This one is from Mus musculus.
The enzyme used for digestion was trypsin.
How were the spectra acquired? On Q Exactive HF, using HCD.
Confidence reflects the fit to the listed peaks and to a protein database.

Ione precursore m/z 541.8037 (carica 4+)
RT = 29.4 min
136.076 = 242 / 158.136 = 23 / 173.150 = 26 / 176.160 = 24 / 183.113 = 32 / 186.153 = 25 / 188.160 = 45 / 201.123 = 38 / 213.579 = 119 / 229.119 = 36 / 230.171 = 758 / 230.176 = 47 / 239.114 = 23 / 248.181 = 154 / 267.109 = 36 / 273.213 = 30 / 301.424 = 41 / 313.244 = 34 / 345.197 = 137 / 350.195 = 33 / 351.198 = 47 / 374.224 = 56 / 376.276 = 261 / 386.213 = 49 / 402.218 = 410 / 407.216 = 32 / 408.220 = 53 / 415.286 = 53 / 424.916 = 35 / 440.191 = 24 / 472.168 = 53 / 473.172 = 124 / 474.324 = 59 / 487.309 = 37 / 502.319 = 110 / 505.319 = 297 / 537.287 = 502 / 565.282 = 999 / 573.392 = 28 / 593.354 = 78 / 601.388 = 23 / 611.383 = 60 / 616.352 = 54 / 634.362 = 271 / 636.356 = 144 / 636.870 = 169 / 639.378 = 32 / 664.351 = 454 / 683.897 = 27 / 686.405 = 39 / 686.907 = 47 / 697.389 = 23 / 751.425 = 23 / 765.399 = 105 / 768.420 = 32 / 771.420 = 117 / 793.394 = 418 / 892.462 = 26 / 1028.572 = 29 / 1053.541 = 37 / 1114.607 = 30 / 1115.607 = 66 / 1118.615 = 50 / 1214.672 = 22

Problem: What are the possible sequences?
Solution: (tmt)-DGYVEVSGK(tmt)HEEK(tmt)
Confidence in the match: secure
Other contenders: none in contention

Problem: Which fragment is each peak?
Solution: 376.276 y1 +K(tmt), 505.319 y2 +E, 634.362 y3 +E, 771.420 y4 +H, 386.213 y4++, 593.354 y6++ +GK(tmt), 636.870 y7++ +S, 424.916 y7+++, 686.405 y8++ +V, 345.197 b1 +(tmt)-D, 402.218 b2 +G, 565.282 b3 +Y, 664.351 b4 +V, 793.394 b5 +E, 892.462 b6 +V, 697.389 b9++ +SGK(tmt), 487.309 y2-H2O, 616.352 y3-H2O, 374.224 a2, 537.287 a3, 636.356 a4, 765.399 a5, 201.123 VE-CO internal, 229.119 VE internal, 239.114 HE-CO internal, 267.109 HE internal, 415.286 GK(tmt) internal, 502.319 SGK(tmt) internal, 601.388 VSGK(tmt) internal, 639.378 SGK(tmt)H internal, 136.076 Y immonium, 230.171 whole tag, 686.907 y8++ isotope

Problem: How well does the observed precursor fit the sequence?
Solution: The mass error is +3.5 ppm, as the calculated m/z is 541.8018.